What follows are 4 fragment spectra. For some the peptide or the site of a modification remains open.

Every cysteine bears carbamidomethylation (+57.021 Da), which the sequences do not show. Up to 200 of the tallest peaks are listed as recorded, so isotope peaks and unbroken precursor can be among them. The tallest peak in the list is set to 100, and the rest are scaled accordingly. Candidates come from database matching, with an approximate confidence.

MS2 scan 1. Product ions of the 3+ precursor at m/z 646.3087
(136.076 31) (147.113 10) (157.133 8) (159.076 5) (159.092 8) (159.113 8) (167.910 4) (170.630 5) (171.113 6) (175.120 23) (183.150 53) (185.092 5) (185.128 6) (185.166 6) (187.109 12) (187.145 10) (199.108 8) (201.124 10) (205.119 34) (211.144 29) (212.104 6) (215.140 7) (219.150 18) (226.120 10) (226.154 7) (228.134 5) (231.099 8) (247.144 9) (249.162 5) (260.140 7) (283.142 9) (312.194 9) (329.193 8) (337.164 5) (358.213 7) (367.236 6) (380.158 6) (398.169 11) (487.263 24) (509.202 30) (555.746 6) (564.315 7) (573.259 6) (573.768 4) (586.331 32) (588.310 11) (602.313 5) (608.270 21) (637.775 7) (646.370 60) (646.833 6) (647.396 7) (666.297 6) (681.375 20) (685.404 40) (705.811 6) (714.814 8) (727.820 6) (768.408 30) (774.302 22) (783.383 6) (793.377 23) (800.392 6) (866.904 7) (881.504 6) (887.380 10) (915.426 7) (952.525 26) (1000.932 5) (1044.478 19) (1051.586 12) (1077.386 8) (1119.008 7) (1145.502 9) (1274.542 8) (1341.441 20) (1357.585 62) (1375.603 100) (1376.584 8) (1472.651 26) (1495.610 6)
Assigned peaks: {"205.119": "y2+", "800.392": "b6+", "915.426": "b7+", "1044.478": "b8+", "1145.502": "b9+", "573.259": "b9++", "1274.542": "b10+", "637.775": "b10++", "1375.603": "b11+", "1472.651": "b12+", "793.377": "b13++", "866.904": "b14++", "187.109": "y2-H2O+", "1357.585": "b11-H2O+", "727.820": "b12-H2O++", "312.194": "internal TPL", "358.213": "internal PLF", "136.076": "Y immonium"}
Leading candidate: KIEYHEDETETPLFVS, probability 99%
Modifications: none; Theoretical neutral mass: 1935.9102 Da; Share of listed intensity explained: 32%

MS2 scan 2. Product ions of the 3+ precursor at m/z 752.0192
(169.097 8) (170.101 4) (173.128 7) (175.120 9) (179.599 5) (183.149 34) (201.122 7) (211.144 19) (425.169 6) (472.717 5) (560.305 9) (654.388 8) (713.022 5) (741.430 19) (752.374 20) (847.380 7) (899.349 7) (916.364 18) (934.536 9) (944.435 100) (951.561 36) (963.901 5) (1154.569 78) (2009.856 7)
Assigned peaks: {"175.120": "y1+", "847.380": "y7+", "944.435": "y8+", "472.717": "y8++", "1154.569": "y10+", "916.364": "b10+", "169.097": "internal AP", "183.149": "internal PL-CO", "211.144": "internal PL"}
Leading candidate: N(deam)GVGAGSEDQLAPLPAEDDLER, probability 55%

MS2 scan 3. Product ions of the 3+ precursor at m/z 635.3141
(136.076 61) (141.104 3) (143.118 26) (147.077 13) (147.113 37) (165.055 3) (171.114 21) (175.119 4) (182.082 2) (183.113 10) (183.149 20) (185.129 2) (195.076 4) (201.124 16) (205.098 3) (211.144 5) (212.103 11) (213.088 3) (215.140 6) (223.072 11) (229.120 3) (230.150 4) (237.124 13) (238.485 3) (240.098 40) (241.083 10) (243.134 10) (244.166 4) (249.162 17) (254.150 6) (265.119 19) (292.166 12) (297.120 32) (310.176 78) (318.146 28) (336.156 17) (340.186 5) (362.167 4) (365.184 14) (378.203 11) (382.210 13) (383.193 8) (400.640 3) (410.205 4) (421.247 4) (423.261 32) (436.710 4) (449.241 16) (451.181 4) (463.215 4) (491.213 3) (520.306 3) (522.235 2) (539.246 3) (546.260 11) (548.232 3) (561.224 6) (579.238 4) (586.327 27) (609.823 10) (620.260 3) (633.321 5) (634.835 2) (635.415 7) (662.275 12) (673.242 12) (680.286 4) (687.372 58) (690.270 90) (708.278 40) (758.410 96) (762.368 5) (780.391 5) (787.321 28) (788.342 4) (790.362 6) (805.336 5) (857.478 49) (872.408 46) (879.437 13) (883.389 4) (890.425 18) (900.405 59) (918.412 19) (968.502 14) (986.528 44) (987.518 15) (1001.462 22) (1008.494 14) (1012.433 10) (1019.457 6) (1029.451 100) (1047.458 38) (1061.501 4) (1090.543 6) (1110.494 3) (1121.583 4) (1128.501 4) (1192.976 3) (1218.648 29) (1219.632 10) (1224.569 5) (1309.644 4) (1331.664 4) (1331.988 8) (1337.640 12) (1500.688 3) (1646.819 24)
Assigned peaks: {"147.113": "y1+", "310.176": "y2+", "423.261": "y3+", "586.327": "y4+", "687.372": "y5+", "758.410": "y6+", "857.478": "y7+", "1008.494": "y8+", "1121.583": "y9+", "1218.648": "y10+", "609.823": "y10++", "1646.819": "y14+", "1047.458": "b9+", "292.166": "y2-H2O+", "147.077": "y2-NH3++", "879.437": "y15-NH3++", "240.098": "b2-H2O+", "241.083": "b2-NH3+", "297.120": "b3-H2O+", "410.205": "b4-H2O+", "539.246": "b5-H2O+", "1029.451": "b9-H2O+", "143.118": "internal GL-CO", "171.114": "internal GL", "183.149": "internal PI-CO", "211.144": "internal PI", "215.140": "internal LE-CO", "243.134": "internal LE", "265.119": "internal IE(na)", "318.146": "internal ATY-H2O", "336.156": "internal ATY", "340.186": "internal EPI", "362.167": "internal PIE(na)", "378.203": "internal TYL", "449.241": "internal ATYL", "491.213": "internal EPIE(na)", "633.321": "internal PIE(na)VAT", "136.076": "Y immonium"}
Leading candidate: EQGLEEPIEVATYLYK with a sodium ion in place of a proton (+21.982 Da); the site is not settled, probability 90%

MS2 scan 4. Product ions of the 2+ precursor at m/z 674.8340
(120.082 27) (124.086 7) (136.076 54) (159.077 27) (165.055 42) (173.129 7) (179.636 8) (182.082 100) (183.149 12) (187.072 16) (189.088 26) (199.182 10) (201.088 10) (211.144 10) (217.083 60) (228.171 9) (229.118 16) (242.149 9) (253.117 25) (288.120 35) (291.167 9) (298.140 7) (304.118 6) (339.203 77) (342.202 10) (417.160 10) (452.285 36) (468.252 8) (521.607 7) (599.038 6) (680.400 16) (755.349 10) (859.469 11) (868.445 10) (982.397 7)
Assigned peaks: {"182.082": "y1+", "253.117": "y2+", "217.083": "b2+", "288.120": "b3+", "417.160": "b4+", "755.349": "b7+", "868.445": "b8+", "189.088": "a2+", "159.077": "internal DA-CO", "183.149": "internal PL-CO", "187.072": "internal DA", "201.088": "internal EA", "211.144": "internal PL", "229.118": "internal ID", "242.149": "internal LQ", "298.140": "internal AEP", "339.203": "internal PLQ", "342.202": "internal LID", "452.285": "internal PLQL", "680.400": "internal PLQLID", "136.076": "Y immonium"}
Leading candidate: SEAEPLQLIDAY, probability 99%
Modifications: none; Theoretical neutral mass: 1347.6558 Da; Share of listed intensity explained: 78%

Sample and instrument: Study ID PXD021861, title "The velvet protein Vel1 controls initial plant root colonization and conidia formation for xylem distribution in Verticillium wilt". The sample was prepared from Verticillium dahliae JR2. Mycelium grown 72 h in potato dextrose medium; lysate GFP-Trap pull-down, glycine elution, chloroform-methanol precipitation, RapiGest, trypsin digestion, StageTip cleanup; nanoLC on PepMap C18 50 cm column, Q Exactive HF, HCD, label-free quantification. Proteins were cut into peptides with trypsin. Instrument | Q Exactive HF. Charge deconvolution was applied to those fragments whose charge was readable.